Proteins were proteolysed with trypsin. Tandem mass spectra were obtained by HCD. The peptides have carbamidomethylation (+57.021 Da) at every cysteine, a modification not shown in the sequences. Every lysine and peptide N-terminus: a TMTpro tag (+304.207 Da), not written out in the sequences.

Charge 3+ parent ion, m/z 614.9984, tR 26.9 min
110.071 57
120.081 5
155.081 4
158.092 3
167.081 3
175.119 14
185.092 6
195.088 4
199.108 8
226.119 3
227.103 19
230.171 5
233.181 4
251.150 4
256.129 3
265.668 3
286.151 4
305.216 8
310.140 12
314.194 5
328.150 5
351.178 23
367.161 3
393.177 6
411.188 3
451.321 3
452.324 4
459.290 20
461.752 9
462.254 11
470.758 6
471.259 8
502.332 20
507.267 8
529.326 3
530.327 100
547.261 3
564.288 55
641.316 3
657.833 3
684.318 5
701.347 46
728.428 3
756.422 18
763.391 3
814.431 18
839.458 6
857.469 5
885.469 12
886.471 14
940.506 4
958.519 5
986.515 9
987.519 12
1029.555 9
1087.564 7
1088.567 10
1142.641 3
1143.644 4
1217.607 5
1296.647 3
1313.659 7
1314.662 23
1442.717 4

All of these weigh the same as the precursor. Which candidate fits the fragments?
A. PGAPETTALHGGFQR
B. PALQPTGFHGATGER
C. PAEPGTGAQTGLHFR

Pick A, PGAPETTALHGGFQR. The number of matched b and y ions is 17 for A, 1 for B and 5 for C.

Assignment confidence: 0.99
Fragment matches:
| m/z | ion |
|---|---|
| 110.07 | immonium H |
| 120.08 | immonium F |
| 158.09 | y1-17 |
| 175.12 | y1 |
| 195.09 | int HG |
| 199.11 | int PE-28 |
| 226.12 | int GAP |
| 227.10 | int PE |
| 251.15 | int LH |
| 286.15 | y2-17 |
| 305.22 | cleaved tag |
| 310.14 | int PET-18 |
| 328.15 | int PET |
| 351.18 | y6^2 |
| 459.29 | b2 |
| 502.33 | a3 |
| 507.27 | y4 |
| 530.33 | b3 |
| 547.26 | y5-17 |
| 564.29 | y5 |
| 684.32 | y6-17 |
| 701.35 | y6 |
| 728.43 | a5 |
| 756.42 | b5 |
| 814.43 | y7 |
| 839.46 | b6-18 |
| 857.47 | b6 |
| 885.47 | y8 |
| 940.51 | b7-18 |
| 958.52 | b7 |
| 986.52 | y9 |
| 1029.56 | b8 |
| 1087.56 | y10 |
| 1142.64 | b9 |
| 1143.64 | b9 isotope |
| 1313.66 | y12 |